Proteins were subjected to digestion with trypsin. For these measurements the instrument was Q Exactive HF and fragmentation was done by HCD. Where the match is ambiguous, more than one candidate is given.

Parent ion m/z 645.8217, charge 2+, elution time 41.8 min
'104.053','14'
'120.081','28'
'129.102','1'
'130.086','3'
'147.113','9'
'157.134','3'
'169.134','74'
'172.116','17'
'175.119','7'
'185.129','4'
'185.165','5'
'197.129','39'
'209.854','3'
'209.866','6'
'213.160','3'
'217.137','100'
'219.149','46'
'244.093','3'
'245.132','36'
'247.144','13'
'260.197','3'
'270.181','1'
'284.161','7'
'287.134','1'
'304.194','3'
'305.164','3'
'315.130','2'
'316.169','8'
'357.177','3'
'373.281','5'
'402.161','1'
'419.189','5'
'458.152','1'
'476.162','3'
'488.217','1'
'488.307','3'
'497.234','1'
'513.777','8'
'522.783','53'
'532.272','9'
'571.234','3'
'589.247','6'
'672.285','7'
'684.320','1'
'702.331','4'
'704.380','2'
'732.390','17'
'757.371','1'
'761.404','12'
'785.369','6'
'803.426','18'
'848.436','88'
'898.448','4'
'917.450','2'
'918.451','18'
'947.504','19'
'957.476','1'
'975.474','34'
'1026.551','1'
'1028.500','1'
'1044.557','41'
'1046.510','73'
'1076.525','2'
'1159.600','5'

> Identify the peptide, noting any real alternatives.
1. MLAGDASILDER: almost certain

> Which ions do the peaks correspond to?
175.119 y1 +R
419.189 y3 +DE
532.272 y4 +L
732.390 y6 +SI
803.426 y7 +A
918.451 y8 +D
975.474 y9 +G
1046.510 y10 +A
1159.600 y11 +L
245.132 b2 +ML
316.169 b3 +A
488.217 b5 +GD
287.134 y2-NH3
402.161 y3-NH3
1028.500 y10-H2O
217.137 a2
244.093 internal-AGD
315.130 internal-AGDA
357.177 internal-LAGD
104.053 M immonium

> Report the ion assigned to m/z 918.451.
m/z: 918.451 | Ion: y8 | Description: the last 8 residues (DASILDER), charge 1+

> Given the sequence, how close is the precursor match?
The deviation from the calculated m/z of 645.8216 is +0.2 ppm.

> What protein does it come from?
Allophycocyanin beta chain (apcB, Q01952), residues 96 to 107.